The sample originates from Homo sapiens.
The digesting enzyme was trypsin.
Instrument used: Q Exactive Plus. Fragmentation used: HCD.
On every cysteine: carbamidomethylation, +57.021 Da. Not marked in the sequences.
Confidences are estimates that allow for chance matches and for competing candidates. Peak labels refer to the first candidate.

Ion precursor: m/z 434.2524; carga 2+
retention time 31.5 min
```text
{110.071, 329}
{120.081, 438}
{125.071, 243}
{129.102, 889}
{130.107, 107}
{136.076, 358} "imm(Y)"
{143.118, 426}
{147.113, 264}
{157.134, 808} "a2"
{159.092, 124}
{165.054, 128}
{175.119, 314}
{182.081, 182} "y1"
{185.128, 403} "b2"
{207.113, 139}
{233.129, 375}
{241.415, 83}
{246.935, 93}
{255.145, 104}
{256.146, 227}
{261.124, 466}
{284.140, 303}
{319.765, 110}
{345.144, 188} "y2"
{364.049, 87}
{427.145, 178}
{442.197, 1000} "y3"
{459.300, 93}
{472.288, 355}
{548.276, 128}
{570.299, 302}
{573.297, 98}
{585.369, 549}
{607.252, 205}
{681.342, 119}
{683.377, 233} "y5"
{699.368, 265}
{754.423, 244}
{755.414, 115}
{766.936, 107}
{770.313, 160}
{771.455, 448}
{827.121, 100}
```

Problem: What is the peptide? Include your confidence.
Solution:
* LAIKPYY, firm

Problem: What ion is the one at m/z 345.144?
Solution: For m/z 345.144, the assignment is y2: the last 2 residues (YY), charge 1+.

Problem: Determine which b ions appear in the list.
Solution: b2.